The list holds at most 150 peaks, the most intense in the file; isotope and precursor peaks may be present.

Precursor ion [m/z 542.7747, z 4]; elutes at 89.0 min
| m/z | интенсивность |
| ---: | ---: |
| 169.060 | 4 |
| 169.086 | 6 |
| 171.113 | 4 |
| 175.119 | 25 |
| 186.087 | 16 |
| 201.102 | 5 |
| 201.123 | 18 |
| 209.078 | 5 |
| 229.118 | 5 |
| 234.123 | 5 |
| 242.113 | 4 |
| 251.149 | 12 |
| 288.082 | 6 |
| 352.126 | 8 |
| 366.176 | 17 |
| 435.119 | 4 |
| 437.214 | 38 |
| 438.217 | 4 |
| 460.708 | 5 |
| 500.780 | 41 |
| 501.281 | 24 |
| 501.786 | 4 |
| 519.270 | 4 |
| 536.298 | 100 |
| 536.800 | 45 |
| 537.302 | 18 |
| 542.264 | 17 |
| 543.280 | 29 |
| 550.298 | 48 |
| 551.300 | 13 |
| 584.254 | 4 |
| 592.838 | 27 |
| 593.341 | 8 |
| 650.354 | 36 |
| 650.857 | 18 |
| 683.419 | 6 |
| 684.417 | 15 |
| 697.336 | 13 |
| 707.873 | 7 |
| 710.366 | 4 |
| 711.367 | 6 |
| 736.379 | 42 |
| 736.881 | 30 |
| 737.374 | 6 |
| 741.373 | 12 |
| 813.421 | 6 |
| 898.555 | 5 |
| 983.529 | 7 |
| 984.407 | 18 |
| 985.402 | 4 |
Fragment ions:
* 175.12 = y1
* 500.78 = y8^2+
* 536.30 = y9^2+
* 592.84 = y10^2+
* 650.35 = y11^2+
* 707.87 = y12^2+
* 736.38 = y13^2+
* 251.15 = b2
* 366.18 = b3
* 437.21 = b4
* 550.30 = b5
* 697.34 = b6
* 984.41 = b9
* 813.42 = y6-17
* 983.53 = y8-17
* 171.11 = int(GL)
* 201.12 = int(DI-28)
* 229.12 = int(DI)
* 288.08 = int(GDD)
* 435.12 = int(M[+15.9949]GDD)
* 438.22 = b4 iso1
* 501.28 = y8^2+ iso1
* 501.79 = y8^2+ iso2
* 536.80 = y9^2+ iso1
* 537.30 = y9^2+ iso2
* 551.30 = b5 iso1
* 593.34 = y10^2+ iso1
* 650.86 = y11^2+ iso1
* 736.88 = y13^2+ iso1
* 985.40 = b9 iso1
Best match: IHDAIM[+15.9949]GDDIAGLQEELRR (0.99)
Bond coverage: 11 of 18
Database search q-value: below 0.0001
Neutral mass: 2167.070 Da
Residues the ladder does not order: I1-H2, G12-R18

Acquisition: The sample was taken from Chlamydomonas reinhardtii. Soluble secretome of mating Chlamydomonas reinhardtii gametes (plus and minus mixed) was analysed to find proteases and cleaved extracellular matrix proteins such as pherophorins. Proteins were fractionated by SDS-PAGE gel slices and identified by LC-MS/MS. Runs are replicate secretome preparations without a comparison between conditions. Conditions of this sample: material: soluble secretome of mating gametes; extract: SDS-PAGE gel slice, tryptic digest. Digestion: trypsin. Instrument | Orbitrap Fusion.